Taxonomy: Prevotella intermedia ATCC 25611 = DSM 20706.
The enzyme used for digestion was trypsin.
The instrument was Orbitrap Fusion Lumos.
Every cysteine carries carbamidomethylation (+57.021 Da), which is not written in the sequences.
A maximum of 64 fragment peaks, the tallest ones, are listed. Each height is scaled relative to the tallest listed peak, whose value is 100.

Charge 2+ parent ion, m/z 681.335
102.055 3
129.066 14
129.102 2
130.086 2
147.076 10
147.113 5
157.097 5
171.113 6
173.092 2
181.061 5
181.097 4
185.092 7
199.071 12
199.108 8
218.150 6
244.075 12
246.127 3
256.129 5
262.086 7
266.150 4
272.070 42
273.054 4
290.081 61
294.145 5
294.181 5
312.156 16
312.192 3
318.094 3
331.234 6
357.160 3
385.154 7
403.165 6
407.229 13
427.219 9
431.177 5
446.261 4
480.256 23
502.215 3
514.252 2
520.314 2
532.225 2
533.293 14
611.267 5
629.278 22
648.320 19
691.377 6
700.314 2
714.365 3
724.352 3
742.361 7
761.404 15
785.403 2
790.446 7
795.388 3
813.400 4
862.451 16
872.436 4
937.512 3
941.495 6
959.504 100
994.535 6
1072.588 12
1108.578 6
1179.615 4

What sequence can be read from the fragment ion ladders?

The 2+ precursor at m/z 681.335 corresponds to a neutral mass of 1360.655 Da.

For the y series, read from the C-terminus and start from water plus a proton (19.018):
y1 147.113: +128.095 = K
y2 218.150: +71.037 = A
y3 331.234: +113.084 = L/I
y4 446.261: +115.027 = D
y5 533.293: +87.032 = S
y6 648.320: +115.027 = D
y7 761.404: +113.084 = L/I
y8 862.451: +101.047 = T
y9 959.504: +97.053 = P
y10 1072.588: +113.084 = L/I
Step from the last y ion to MH+: 289.07 = a gap that could be C(+57.02) + E

From the N-terminus, the b series, with one proton (1.007) as its origin:
b2 290.081: +289.074 = a gap that could be C(+57.02) + E
b3 403.165: +113.084 = L/I

Putting the steps together: [289.074]LPTLDSDLAK. This is not a full sequence. L = Leu or Ile.

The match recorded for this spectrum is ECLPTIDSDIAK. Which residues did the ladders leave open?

289.074 = EC[+57.0215] (calculated 289.073)
The peptide's calculated mass is 1360.654 Da.

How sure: 99%
Interpreted peaks:
m/z 147.11: y1
m/z 218.15: y2
m/z 331.23: y3
m/z 446.26: y4
m/z 533.29: y5
m/z 648.32: y6
m/z 761.40: y7
m/z 862.45: y8
m/z 959.50: y9
m/z 480.26: y9(2+)
m/z 1072.59: y10
m/z 290.08: b2
m/z 403.17: b3
m/z 129.10: y1-H2O
m/z 130.09: y1-NH3
m/z 941.50: y9-H2O
m/z 272.07: b2-H2O
m/z 385.15: b3-H2O
m/z 102.06: a1
m/z 262.09: a2
m/z 171.11: PT-CO internal
m/z 181.10: PT-H2O internal
m/z 199.11: PT internal
m/z 294.18: LPT-H2O internal
m/z 312.19: LPT internal
m/z 318.09: DSD internal
m/z 427.22: PTID internal
m/z 431.18: IDSD internal
m/z 514.25: PTIDS internal
m/z 629.28: PTIDSD internal